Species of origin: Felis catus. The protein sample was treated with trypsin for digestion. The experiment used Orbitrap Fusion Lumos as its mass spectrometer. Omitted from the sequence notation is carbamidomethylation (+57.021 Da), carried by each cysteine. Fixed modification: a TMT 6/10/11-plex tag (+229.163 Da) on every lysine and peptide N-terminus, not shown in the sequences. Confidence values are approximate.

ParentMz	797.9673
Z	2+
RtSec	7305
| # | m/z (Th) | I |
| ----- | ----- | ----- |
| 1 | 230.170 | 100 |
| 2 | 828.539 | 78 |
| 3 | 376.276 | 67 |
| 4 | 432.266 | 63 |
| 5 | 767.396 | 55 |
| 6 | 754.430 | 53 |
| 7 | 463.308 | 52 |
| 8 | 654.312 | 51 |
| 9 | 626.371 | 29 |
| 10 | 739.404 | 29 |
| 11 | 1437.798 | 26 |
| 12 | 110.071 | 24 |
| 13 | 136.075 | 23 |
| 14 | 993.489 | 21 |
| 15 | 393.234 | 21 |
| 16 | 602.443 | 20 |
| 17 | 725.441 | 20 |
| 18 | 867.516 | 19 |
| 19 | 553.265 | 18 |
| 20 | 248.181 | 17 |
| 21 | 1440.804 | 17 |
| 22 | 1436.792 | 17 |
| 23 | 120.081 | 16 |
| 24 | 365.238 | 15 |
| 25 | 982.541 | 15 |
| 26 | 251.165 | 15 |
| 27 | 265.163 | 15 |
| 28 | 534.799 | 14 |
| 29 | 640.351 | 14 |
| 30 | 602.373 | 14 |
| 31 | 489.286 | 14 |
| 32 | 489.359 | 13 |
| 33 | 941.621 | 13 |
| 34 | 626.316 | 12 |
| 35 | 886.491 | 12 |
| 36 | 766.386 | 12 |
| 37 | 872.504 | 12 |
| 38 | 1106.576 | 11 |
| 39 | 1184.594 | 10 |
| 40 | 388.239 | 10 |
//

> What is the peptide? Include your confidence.
YCTLPEILK
Conf.: 99%

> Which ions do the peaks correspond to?
136.075 immonium Y | 230.170 tag ion | 365.238 a1 | 376.276 y1 | 393.234 b1 | 489.359 y2 | 553.265 b2 | 602.443 y3 | 626.316 a3 | 654.312 b3 | 739.404 a4 | 767.396 b4 | 828.539 y5 | 941.621 y6 | 993.489 b6 | 1106.576 b7

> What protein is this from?
phytanoyl-CoA dioxygenase (PHYH, A0ABI7XLN2), residues 133 to 141.